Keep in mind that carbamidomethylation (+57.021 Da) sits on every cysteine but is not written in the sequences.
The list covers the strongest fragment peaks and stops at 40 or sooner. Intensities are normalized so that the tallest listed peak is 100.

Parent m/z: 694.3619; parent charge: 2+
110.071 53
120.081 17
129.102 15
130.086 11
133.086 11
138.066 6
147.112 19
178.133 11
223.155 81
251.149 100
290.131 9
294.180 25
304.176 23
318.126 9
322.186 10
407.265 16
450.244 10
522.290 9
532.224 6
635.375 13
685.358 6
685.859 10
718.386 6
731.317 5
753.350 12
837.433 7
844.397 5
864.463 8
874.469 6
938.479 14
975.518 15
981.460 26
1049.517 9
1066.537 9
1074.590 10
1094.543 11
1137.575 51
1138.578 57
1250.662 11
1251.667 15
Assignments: 147.112: y1 +K, 294.180: y2 +F, 407.265: y3 +L, 522.290: y4 +D, 635.375: y5 +L, 837.433: y7 +SD, 938.479: y8 +T, 1066.537: y9 +Q, 1137.575: y10 +A, 1250.662: y11 +L, 251.149: b2 +HL, 322.186: b3 +A, 450.244: b4 +Q, 753.350: b7 +TSD, 981.460: b9 +LD, 1094.543: b10 +L, 129.102: y1-H2O, 130.086: y1-NH3, 1049.517: y9-NH3, 304.176: b3-H2O, 223.155: a2, 685.358: prec-H2O²⁺, 110.071: imm. H, 120.081: imm. F, 685.859: prec-H2O²⁺ iso1, 1138.578: y10 iso1, 1251.667: y11 iso1
Best candidate: HLAQTSDLDLFK
Confidence: almost certain
Monoisotopic mass: 1386.7143 Da; Bonds covered: 10 of 11; Taxon: Homo sapiens; Neutral mass: 1386.709 Da; Stretches of unproven order: S6-D7

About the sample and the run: Species of origin: Homo sapiens. Fragmentation type: HCD.